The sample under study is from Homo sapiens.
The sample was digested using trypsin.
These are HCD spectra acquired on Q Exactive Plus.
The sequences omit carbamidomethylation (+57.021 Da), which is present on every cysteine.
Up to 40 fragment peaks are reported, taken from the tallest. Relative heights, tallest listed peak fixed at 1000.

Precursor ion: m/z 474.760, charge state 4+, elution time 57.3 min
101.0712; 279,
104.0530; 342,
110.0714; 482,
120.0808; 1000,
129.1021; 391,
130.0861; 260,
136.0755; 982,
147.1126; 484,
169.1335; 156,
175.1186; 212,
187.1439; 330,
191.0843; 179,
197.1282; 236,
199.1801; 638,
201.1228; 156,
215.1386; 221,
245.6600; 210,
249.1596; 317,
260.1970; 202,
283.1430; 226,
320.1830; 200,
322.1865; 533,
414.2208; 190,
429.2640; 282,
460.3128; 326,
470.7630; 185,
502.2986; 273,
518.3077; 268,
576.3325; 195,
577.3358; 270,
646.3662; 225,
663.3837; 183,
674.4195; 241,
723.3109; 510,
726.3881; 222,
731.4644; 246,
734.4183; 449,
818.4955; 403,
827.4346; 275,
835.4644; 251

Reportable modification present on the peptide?
No.

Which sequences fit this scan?
1. ALHPVQFYLTSHGGQLK, 0.99

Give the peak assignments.
ion	m/z
imm Q	101.0712
imm H	110.0714
imm F	120.0808
y1-H2O	129.1021
y1-NH3	130.0861
imm Y	136.0755
y1	147.1126
int PV-CO	169.1335
int LT-CO	187.1439
int PV	197.1282
int LT	215.1386
y2	260.1970
y6++	320.1830
b3	322.1865
y8++	414.2208
y9++	470.7630
y5	502.2986
b5	518.3077
b6	646.3662
y7	726.3881
y8	827.4346

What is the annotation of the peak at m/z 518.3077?
The identity of the m/z 518.3077 peak is b5: the first 5 residues (ALHPV), charge 1+.